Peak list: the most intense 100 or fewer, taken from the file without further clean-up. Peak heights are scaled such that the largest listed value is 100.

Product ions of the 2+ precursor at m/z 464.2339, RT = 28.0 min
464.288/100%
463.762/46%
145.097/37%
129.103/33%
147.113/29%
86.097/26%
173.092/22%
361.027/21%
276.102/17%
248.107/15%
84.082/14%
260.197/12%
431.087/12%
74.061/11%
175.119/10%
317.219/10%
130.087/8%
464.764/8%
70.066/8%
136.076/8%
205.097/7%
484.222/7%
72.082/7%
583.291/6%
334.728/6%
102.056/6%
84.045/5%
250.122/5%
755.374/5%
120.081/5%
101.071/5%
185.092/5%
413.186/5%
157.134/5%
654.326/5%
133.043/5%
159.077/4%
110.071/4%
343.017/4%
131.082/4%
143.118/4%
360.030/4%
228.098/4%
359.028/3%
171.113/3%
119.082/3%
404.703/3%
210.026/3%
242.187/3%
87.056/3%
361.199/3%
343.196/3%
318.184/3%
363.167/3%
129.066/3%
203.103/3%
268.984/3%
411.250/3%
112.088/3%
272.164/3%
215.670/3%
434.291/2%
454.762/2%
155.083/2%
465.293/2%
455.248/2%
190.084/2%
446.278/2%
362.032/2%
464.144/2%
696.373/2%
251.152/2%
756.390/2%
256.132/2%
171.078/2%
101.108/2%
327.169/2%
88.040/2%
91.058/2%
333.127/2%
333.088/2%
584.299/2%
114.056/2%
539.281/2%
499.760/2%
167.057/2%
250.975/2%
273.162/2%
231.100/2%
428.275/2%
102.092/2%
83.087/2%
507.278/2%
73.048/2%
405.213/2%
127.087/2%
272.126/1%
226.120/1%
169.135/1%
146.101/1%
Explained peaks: 147.113 y1 +K | 250.122 y2 +C | 413.186 y3 +Y | 484.222 y4 +A | 583.291 y5 +V | 654.326 y6 +A | 755.374 y7 +T | 173.092 b2 +TA | 129.103 y1-H2O | 130.087 y1-NH3 | 404.703 y8-H2O++ | 155.083 b2-H2O | 256.132 b3-H2O | 327.169 b4-H2O | 74.061 a1 | 145.097 a2 | 343.196 int ATAV | 405.213 int AVAY | 72.082 imm(V) | 84.082 imm(K-NH3) | 101.108 imm(K) | 136.076 imm(Y) | 146.101 a2 isotope | 584.299 y5 isotope
Call: TATAVAYCK (prob. 0.99)
PTMs: none | Calculated mass: 926.4532 Da | Bonds covered: 7 of 8 | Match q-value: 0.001 | Source protein: 40S ribosomal protein S16 (Esi_0188_0002, D7FPA4) | Protein positions: 18-26 | Residues whose order the peaks leave open: T1-A2

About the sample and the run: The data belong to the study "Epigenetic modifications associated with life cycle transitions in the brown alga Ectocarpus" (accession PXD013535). Biological source: Ectocarpus siliculosus. The protein sample was treated with trypsin for digestion. The instrument was Q Exactive HF-X, and the fragmentation method was HCD.